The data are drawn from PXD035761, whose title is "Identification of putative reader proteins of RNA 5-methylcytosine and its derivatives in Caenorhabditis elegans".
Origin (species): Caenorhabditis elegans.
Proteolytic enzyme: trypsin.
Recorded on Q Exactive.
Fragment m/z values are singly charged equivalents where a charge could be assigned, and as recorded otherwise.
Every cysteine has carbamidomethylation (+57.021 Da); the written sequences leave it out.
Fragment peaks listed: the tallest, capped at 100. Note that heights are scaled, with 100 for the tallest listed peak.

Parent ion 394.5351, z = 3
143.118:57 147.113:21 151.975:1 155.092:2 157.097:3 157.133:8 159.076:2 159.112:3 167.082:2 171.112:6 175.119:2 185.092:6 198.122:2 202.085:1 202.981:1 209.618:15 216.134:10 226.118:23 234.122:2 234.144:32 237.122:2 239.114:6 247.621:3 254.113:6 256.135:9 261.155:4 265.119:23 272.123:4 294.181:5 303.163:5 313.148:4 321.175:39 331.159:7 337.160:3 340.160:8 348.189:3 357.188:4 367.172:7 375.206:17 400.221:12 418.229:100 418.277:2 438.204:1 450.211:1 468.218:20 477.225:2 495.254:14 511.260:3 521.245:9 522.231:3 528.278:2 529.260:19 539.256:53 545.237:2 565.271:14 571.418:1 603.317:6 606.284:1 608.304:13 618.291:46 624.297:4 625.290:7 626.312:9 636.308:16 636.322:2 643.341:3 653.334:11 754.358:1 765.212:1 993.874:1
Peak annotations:
mz,ion
147.113,y1
234.144,y2
321.175,y3
418.229,y4
209.618,y4^2
643.341,y6
340.160,b3
468.218,b4
539.256,b5
636.308,b6
216.134,y2-H2O
303.163,y3-H2O
400.221,y4-H2O
528.278,y5-H2O
529.260,y5-NH3
626.312,y6-NH3
185.092,b2-H2O
450.211,b4-H2O
521.245,b5-H2O
522.231,b5-NH3
511.260,a5
198.122,int PQ-CO
226.118,int PQ
239.114,int TH
254.113,int PSS-H2O
272.123,int PSS
313.148,int QPS
337.160,int HQA
367.172,int THQ
Proposed sequence: TTHQAPQPSSK
How sure: 99%
Modified residues: none; Calculated monoisotopic mass: 1180.5836 Da; Mass error: -0.2 ppm; Bond coverage: 8 of 10; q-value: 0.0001; Protein match: Lipoamide acyltransferase component of branched-chain alpha-keto acid dehydrogenase complex, mitochondrial (dbt-1, Q23571); Neutral mass: 1180.583 Da; Residues the ladder does not order: T1-H3